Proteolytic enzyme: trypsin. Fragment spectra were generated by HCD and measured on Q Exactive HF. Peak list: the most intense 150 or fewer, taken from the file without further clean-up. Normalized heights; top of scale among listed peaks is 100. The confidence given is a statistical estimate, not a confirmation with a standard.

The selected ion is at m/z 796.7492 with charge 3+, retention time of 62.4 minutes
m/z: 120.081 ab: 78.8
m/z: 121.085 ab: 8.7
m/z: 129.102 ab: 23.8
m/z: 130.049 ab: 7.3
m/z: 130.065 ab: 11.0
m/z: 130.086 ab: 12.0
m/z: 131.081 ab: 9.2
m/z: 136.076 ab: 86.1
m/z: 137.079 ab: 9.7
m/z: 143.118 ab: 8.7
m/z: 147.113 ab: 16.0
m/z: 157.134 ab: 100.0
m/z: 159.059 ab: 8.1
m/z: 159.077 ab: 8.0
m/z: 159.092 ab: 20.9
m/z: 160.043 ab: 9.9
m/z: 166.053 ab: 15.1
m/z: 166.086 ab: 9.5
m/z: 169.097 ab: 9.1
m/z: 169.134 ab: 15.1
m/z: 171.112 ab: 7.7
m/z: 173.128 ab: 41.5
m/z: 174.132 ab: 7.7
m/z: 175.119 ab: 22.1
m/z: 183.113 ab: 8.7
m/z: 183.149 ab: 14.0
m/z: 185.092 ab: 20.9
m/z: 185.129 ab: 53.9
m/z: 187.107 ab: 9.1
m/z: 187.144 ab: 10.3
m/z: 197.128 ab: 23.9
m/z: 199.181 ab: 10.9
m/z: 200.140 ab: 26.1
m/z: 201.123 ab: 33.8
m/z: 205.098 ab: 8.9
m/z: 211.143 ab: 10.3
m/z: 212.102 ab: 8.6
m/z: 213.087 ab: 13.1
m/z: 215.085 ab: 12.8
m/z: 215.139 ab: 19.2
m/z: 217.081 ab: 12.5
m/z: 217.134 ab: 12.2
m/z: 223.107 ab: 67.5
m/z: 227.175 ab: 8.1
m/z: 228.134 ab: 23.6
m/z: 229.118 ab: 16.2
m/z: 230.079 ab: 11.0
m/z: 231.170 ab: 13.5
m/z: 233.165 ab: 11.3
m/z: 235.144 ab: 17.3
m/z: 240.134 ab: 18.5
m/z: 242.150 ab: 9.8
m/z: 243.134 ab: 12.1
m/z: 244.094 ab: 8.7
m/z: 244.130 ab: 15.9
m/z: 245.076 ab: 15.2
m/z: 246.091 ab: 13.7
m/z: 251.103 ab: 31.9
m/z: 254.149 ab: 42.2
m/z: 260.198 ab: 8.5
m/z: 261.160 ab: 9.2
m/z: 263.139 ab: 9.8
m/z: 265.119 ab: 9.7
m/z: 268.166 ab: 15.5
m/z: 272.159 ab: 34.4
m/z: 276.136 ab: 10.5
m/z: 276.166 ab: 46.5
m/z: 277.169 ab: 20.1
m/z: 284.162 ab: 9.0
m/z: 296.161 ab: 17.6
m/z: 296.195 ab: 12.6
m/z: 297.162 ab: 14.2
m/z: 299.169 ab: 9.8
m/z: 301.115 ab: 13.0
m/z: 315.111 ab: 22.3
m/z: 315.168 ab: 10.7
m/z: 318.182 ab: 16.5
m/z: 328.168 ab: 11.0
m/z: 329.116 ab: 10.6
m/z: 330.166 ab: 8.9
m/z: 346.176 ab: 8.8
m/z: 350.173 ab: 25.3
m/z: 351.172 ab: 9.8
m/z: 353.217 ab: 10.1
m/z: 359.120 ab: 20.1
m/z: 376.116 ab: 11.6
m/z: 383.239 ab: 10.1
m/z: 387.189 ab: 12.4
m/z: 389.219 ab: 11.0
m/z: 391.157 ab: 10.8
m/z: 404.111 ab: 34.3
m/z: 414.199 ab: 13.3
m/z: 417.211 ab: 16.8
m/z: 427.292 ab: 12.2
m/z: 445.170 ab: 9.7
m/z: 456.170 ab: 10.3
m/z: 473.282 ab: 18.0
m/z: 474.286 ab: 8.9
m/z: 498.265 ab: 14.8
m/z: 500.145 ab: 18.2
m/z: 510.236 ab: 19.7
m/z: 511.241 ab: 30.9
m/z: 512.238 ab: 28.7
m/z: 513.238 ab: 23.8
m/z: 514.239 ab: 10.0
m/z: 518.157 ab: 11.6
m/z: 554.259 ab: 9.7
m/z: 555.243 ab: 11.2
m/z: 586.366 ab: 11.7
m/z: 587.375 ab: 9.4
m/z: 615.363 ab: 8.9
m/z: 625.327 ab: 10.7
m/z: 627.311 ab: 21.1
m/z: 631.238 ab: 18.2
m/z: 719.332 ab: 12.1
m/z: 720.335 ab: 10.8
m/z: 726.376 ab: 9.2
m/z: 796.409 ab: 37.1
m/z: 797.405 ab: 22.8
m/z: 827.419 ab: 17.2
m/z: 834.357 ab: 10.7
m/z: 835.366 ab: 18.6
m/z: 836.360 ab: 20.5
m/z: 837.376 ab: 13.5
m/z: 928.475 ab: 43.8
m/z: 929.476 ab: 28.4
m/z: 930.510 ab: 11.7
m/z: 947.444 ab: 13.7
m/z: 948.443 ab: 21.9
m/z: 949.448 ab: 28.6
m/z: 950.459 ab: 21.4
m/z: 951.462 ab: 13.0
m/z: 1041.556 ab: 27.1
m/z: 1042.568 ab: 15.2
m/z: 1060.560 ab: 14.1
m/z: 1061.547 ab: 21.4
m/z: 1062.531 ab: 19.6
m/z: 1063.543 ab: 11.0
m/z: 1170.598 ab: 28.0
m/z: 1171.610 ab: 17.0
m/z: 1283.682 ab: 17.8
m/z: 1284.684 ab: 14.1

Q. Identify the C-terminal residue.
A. Lysine, symbol K.

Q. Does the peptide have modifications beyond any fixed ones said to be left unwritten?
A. No.

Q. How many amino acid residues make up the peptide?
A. 22 amino acid residues.

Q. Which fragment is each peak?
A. {"129.102": "y1-H2O", "130.086": "y1-NH3", "136.076": "Imm-Y", "137.079": "Imm-Y iso1", "147.113": "y1", "157.134": "a2", "185.129": "b2", "254.149": "b3-H2O", "272.159": "b3", "299.169": "internal-NAL", "301.115": "internal-DNA", "330.166": "internal-TVE", "350.173": "internal-SYV", "383.239": "y3", "387.189": "internal-SALD", "414.199": "internal-ALDN", "417.211": "b4-H2O", "498.265": "y4", "627.311": "y5", "726.376": "y6", "827.419": "y7", "928.475": "y8", "929.476": "y8 iso1", "1041.556": "y9", "1042.568": "y9 iso1", "1170.598": "y10", "1171.610": "y10 iso1", "1283.682": "y11", "1284.684": "y11 iso1"}

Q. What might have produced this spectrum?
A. ALSYVSALDNALELTTVEDHVK
Assignment confidence: high, 99%

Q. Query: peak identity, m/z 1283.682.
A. The peak at m/z 1283.682 is y11: the last 11 residues (LELTTVEDHVK), charge 1+.

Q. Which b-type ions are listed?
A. b2 and b3.